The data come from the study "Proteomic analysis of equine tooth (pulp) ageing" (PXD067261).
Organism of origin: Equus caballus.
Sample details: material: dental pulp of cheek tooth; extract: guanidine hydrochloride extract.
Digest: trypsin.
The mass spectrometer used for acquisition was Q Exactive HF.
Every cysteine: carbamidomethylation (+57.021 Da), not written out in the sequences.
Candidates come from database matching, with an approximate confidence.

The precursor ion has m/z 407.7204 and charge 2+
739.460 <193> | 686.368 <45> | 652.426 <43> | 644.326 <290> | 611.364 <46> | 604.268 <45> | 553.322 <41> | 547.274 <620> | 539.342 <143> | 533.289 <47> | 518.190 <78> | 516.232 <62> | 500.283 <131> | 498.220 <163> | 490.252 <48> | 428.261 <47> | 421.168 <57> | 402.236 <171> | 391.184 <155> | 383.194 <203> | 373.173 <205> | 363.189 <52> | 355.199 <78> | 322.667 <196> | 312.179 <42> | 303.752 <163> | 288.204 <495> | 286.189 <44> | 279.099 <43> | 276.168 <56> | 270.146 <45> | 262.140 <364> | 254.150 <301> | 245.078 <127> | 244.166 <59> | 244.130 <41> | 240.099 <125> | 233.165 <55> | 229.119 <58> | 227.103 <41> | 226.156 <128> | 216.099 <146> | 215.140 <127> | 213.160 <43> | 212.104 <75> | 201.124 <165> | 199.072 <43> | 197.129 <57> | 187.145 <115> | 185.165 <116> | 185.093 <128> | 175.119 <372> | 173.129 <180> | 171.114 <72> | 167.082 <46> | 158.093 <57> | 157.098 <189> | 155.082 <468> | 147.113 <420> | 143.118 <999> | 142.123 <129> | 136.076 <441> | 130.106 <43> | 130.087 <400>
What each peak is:
  147.113 y1
  262.140 y2
  391.184 y3
  490.252 y4
  547.274 y5
  644.326 y6
  322.667 y6^2
  171.114 b2
  130.087 y1-NH3
  244.130 y2-H2O
  373.173 y3-H2O
  143.118 a2
  254.150 PGV internal
  383.194 PGVE internal
  498.220 PGVED internal
Proposed peptide: GIPGVEDK
ID confidence: 99%
Lower-ranked matches: nothing close
Molecular formula: C35H59N9O13
Explained intensity: 44%
Bond coverage: 6 of 7
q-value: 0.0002
From protein: Transketolase (TKT, A0A9L0SW60)
Location: 247-254
Measured neutral mass: 813.426 Da
Order not shown by the fragments: G1-I2